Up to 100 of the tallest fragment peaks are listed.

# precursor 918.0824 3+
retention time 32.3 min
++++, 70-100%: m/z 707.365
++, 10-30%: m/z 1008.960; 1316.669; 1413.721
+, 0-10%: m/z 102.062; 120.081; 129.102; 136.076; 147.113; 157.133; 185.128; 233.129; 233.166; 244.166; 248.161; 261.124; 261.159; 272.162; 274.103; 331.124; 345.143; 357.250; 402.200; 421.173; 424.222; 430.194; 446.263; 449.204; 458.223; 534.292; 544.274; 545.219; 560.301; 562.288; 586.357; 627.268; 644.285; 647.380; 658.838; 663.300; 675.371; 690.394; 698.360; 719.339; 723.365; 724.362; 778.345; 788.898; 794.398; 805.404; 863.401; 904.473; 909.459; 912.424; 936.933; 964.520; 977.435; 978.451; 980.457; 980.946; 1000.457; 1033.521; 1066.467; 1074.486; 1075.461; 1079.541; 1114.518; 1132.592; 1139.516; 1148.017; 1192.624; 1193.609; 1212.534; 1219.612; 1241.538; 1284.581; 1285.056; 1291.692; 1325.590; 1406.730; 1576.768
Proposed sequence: LASGEFMGSFGLTEPNHGSNPGGMETK
Match confidence: very strong
Lower-ranked matches: none
Theoretical neutral mass: 2751.2269 Da | Precursor mass error: -0.5 ppm | Share of listed intensity explained: 19% | Cleavages seen: 15 of 26 | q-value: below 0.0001 | Precursor neutral mass: 2751.225 Da
Ions assigned: Imm-F (120.081), y1-H2O (129.102), y1 (147.113), a2 (157.133), b2 (185.128), a3 (244.166), y2 (248.161), b3 (272.162), b5 (458.223), y13++ (663.300), y7 (719.339), y15++ (778.345), y17++ (863.401), y18++ (936.933), y10 (977.435), y19++ (980.457), y20-NH3++ (1000.457), y20++ (1008.960), b11-H2O (1066.467), y21++ (1074.486), y22++ (1148.017), y23++ (1212.534), y13 (1325.590)
Looks chimeric with: IFYPPSVEVDVATNGTK, 2+, precursor 918.97. Ions: b2 (261.159), b3 (424.222), y8 (805.404), y9 (904.473), y10 (1033.521), y11 (1132.592), y12 (1219.612), y13 (1316.669), y14 (1413.721)

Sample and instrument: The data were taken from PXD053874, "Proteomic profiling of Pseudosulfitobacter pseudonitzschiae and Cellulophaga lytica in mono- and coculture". The study covers Cellulophaga lytica and Pseudosulfitobacter pseudonitzschiae. The proteins underwent trypsin digestion. Instrument: Orbitrap Exploris 480, HCD.